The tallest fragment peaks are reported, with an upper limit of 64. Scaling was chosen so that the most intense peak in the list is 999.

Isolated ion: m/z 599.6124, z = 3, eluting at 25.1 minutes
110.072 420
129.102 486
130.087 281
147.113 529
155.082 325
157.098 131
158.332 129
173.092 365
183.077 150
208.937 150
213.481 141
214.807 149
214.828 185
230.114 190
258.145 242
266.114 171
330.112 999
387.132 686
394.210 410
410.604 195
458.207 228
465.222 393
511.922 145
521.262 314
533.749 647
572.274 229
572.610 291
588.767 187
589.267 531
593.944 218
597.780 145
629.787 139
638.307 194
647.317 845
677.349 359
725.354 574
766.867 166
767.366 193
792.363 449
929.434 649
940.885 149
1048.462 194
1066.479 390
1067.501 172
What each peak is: b3-H2O (330.112), y12 2+ (647.317), b4-H2O (387.132), y9 (929.434), y10 2+ (533.749), y14 2+ (725.354), b11 2+ (589.267), y1 (147.113), y1-H2O (129.102), y8 (792.363), imm(H) (110.072), y9 2+ (465.222), y10 (1066.479), a2 (173.092), y7 (677.349), y5 (521.262), y1-NH3 (130.087), y2-H2O (258.145), p-NH3 3+ (593.944), y12-H2O 2+ (638.307), y10-H2O (1048.462), y11-H2O 2+ (588.767), b2-H2O (183.077), y11 2+ (597.780), b12-H2O 2+ (629.787), int GV (157.098)
What it could be:
1. EAM(+15.99)GVVQHHDGVSGTEK, 99%
Modified residues: oxidation on M3 | Molecular formula: C73H117N23O28S | Monoisotopic mass: 1795.8159 Da | Matched intensity: 74% | Bonds covered: 10 of 16 | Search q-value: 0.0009 | From protein: alpha-mannosidase (DPMN_035724, A0A9D4M9P2) | Position in protein: 730-746 | Neutral mass: 1795.815 Da

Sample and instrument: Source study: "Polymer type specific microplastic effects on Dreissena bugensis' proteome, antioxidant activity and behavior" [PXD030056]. The material is from Dreissena rostriformis bugensis. Recorded for this sample: material: digestive gland. The protein sample was treated with trypsin for digestion. The spectra were recorded on Q Exactive HF-X.